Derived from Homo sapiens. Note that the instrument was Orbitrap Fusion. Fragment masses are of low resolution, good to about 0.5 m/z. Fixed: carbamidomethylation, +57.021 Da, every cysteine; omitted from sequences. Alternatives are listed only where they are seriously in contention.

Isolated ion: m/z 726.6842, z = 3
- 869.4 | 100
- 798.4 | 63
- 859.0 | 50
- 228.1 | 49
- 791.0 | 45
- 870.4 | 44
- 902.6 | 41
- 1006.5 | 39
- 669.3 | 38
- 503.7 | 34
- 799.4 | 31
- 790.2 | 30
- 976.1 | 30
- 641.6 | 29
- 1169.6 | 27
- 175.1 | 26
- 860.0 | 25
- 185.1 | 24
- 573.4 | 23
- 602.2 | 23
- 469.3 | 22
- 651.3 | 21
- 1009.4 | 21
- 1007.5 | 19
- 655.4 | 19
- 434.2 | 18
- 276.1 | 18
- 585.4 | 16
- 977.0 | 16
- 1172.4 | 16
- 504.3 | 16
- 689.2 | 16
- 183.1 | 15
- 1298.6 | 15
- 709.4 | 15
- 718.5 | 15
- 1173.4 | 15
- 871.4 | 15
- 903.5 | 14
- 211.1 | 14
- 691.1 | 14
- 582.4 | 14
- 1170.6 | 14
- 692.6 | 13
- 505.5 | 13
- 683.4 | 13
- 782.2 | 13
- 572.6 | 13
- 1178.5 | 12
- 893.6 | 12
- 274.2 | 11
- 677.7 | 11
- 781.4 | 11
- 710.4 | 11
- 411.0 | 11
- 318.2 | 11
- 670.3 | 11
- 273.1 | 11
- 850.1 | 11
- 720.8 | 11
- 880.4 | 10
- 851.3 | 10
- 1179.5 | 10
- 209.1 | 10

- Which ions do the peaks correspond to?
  {"185.1": "y1", "469.3": "y4", "582.4": "y5", "669.3": "y6", "798.4": "y7", "869.4": "y8", "1006.5": "y9", "503.7": "y9^2+", "1169.6": "y10", "585.4": "y10^2+", "1298.6": "y11", "718.5": "y12^2+", "790.2": "y14^2+", "859.0": "y15^2+", "902.6": "y16^2+", "602.2": "y16^3+", "976.1": "y17^2+", "689.2": "y18^3+", "228.1": "b2", "880.4": "b8", "1009.4": "b9", "1172.4": "b10", "655.4": "b11^2+", "691.1": "b12^2+", "709.4": "y12-H2O^2+", "893.6": "y16-H2O^2+", "211.1": "b2-NH3", "651.3": "y17^3+ or y6-H2O", "781.4": "y7-NH3 or y14-H2O^2+", "720.8": "precursor-H2O^3+", "670.3": "y6 M+1", "799.4": "y7 M+1", "870.4": "y8 M+1", "1007.5": "y9 M+1", "1170.6": "y10 M+1", "1173.4": "b10 M+1"}

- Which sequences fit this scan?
  LNFSHGSHEYHAESIANVR[+10.0083] - confident, 99%